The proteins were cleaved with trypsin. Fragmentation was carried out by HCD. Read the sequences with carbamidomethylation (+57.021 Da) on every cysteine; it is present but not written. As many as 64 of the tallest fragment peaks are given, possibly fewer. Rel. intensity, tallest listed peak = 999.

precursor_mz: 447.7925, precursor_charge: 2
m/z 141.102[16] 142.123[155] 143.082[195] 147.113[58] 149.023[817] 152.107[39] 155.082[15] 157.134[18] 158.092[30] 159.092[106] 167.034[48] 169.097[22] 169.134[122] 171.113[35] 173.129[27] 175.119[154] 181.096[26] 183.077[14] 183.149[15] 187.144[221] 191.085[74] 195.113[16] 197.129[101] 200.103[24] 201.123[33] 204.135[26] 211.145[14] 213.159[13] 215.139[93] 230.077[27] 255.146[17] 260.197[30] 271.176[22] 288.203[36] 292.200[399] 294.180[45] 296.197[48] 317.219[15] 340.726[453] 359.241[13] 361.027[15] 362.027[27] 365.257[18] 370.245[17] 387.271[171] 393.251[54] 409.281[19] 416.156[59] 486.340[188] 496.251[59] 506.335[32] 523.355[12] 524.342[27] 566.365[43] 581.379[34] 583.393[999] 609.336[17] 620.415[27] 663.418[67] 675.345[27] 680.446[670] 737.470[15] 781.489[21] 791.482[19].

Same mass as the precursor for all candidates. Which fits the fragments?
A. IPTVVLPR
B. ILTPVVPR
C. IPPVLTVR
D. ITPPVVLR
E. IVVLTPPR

D, ITPPVVLR. Matched b and y ions stand at 5 for A, 3 for B, 3 for C, 10 for D and 3 for E.

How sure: 0.99
Assigned peaks: 175.119 (y1 +R), 288.203 (y2 +L), 387.271 (y3 +V), 486.340 (y4 +V), 583.393 (y5 +P), 292.200 (y5++), 680.446 (y6 +P), 340.726 (y6++), 781.489 (y7 +T), 215.139 (b2 +IT), 158.092 (y1-NH3), 271.176 (y2-NH3), 370.245 (y3-NH3), 566.365 (y5-NH3), 663.418 (y6-NH3), 197.129 (b2-H2O), 294.180 (b3-H2O), 187.144 (a2), 195.113 (int PP), 213.159 (int VL), 296.197 (int PVV), 393.251 (int PPVV), 409.281 (int PVVL), 506.335 (int PPVVL)